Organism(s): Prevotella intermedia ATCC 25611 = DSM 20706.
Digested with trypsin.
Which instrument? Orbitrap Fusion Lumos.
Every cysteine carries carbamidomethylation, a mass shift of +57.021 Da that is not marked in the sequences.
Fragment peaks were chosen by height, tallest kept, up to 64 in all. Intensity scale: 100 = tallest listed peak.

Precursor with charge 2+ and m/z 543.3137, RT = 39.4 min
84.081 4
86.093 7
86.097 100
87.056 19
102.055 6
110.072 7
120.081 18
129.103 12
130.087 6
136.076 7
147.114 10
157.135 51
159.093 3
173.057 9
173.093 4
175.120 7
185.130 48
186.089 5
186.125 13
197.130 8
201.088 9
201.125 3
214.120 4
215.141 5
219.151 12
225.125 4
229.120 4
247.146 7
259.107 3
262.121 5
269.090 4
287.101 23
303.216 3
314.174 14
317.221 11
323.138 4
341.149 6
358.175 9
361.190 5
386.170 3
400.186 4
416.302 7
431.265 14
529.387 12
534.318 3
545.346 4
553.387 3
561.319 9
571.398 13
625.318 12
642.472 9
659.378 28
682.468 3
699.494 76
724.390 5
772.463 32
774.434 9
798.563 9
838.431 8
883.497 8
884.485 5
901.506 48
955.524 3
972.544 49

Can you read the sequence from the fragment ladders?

Charge 2+ and m/z 543.3137 put the neutral mass of the precursor at 1084.613 Da.

y series (read from the C-terminus; start 19.018, water plus a proton):
y1 147.114: +128.096 = K
y3 317.221: +170.107 = a gap that could be A + V, or G + L/I
y4 431.265: +114.044 = N
y6 659.378: +228.113 = a gap that could be D + L/I, or E + V, or M + P
y7 772.463: +113.085 = L/I
y8 901.506: +129.043 = E
y9 972.544: +71.038 = A
From the last y ion up to MH+: 113.08 = L/I

Reading from the N-terminal end, the b series starts at a proton (1.007):
b2 185.130: +184.123 = a gap that could be A + L/I
b3 314.174: +129.044 = E

Sequence with mass gaps: LAEL<gap 228.113>N<gap 170.107>K. Leu and Ile weigh the same, so both are written L.

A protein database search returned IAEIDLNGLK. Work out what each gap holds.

DL weighs 228.111, for the gap of 228.113.
GL weighs 170.106, for the gap of 170.107.
Total: 1084.613 Da calculated, 1084.613 Da from the precursor.

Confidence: 99%
Peak annotations: 84.081 K-NH3 immonium; 86.097 L/I immonium; 87.056 N immonium; 102.055 E immonium; 129.103 y(1)-H2O; 130.087 y(1)-NH3; 147.114 y(1); 157.135 a(2); 173.093 int AE-CO; 185.130 b(2); 201.088 int AE; 201.125 int ID-CO; 229.120 int ID; 314.174 b(3); 317.221 y(3); 400.186 int DLNG; 431.265 y(4); 534.318 precursor-H2O++; 659.378 y(6); 772.463 y(7); 883.497 y(8)-H2O; 884.485 y(8)-NH3; 901.506 y(8); 955.524 y(9)-NH3; 972.544 y(9)